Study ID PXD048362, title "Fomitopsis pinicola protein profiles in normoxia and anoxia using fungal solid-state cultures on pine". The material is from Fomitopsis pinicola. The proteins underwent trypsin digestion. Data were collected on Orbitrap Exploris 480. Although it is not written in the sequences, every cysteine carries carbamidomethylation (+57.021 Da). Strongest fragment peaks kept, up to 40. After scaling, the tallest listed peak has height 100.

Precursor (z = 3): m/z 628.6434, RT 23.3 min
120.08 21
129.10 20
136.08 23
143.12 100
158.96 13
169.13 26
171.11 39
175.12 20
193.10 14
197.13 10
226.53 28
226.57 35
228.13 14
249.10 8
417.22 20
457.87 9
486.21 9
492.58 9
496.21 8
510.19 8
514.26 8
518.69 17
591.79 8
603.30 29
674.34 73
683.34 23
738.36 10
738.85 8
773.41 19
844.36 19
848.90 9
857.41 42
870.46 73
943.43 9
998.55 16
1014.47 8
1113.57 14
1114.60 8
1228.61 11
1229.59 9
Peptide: AVGYQHDDKPVAWNQR
Estimated confidence: high, 99%
Mods: none | Formula: C83H122N26O25 | Precursor error: +0.5 ppm | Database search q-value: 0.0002 | Measured neutral mass: 1882.908 Da
Peaks accounted for:
175.12 → y1
417.22 → y3
603.30 → y4
674.34 → y5
773.41 → y6
870.46 → y7
998.55 → y8
1113.57 → y9
1228.61 → y10
683.34 → y11++
857.41 → y14++
171.11 → b2
228.13 → b3
1014.47 → b9
738.36 → y12-H2O++
738.85 → y12-NH3++
848.90 → y14-NH3++
143.12 → a2
169.13 → int. PV-CO
197.13 → int. PV
486.21 → int. GYQH
136.08 → imm Y